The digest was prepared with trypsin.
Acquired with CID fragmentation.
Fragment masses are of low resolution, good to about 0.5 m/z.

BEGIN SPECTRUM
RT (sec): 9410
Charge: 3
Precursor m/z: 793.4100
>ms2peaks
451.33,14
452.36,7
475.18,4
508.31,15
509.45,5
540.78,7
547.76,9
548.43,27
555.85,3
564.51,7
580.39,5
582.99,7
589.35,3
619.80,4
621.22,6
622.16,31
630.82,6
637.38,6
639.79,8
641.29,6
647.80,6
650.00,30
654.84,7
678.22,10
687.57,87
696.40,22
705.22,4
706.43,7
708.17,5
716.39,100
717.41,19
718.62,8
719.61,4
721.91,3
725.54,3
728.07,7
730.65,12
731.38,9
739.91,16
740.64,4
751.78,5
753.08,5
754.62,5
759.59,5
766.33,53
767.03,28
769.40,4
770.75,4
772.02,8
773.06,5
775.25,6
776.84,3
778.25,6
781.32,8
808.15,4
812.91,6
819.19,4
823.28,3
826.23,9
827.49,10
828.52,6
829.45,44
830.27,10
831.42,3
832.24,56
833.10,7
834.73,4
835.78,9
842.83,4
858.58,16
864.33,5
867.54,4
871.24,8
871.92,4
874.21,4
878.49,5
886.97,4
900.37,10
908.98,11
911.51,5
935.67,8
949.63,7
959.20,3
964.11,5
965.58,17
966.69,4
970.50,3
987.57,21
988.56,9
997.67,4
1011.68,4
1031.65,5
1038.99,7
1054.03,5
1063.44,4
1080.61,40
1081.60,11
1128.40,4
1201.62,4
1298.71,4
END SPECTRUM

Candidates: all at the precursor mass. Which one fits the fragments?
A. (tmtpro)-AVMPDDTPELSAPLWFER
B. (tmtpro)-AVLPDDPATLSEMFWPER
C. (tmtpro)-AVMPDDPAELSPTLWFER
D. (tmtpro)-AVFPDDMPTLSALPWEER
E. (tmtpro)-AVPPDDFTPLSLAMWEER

Pick D, (tmtpro)-AVFPDDMPTLSALPWEER.

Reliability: 0.99
Ions assigned:
- y5, 716.39
- y6, 829.45
- y7, 900.37
- y8, 987.57
- y10, 1201.62
- y11, 1298.71
- y11²⁺, 650.00
- b7, 1080.61
- b10²⁺, 696.40
- b11²⁺, 739.91
- b13²⁺, 832.24
- y8-NH3, 970.50
- b10-H2O²⁺, 687.57
- b12-H2O²⁺, 766.33
- y5+i, 717.41
- y6+i, 830.27
- y8+i, 988.56
- b7+i, 1081.60